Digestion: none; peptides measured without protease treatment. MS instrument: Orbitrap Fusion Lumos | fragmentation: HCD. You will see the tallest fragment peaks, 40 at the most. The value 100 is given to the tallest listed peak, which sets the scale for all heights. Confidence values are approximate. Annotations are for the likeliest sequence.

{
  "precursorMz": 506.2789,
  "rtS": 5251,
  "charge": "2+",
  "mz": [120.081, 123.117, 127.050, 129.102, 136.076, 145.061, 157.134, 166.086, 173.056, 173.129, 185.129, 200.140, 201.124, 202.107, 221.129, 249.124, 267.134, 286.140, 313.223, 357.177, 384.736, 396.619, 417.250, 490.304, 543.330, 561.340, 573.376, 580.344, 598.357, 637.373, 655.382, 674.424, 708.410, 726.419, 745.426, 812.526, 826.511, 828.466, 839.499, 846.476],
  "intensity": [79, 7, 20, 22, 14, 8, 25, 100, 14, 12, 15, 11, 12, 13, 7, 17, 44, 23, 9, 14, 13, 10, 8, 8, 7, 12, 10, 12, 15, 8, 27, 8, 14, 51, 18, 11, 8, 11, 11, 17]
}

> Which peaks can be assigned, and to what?
166.086 [y1]; 120.081 [Imm-F]; 726.419 [y6]; 267.134 [y2]; 655.382 [y5]; 157.134 [internal LA-CO]; 286.140 [b3]; 745.426 [b7]; 846.476 [b8]; 249.124 [y2-H2O]; 185.129 [internal LA]; 598.357 [b6]; 708.410 [y6-H2O]; 357.177 [b4]; 173.056 [b2]; 580.344 [b6-H2O]; 839.499 [y7]; 828.466 [b8-H2O]; 200.140 [internal AK]; 313.223 [internal LAK]; 490.304 [internal KLFT]; 637.373 [y5-H2O]; 145.061 [a2]

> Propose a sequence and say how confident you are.
- GDLAKLFTF (very strong)

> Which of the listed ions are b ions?
b2, b3, b4, b6, b7 and b8.

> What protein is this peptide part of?
Plexin-D1 (PLXND1, Q9Y4D7), residues 247 to 255.

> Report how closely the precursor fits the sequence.
Theory gives m/z 506.2791; the error is then -0.4 ppm.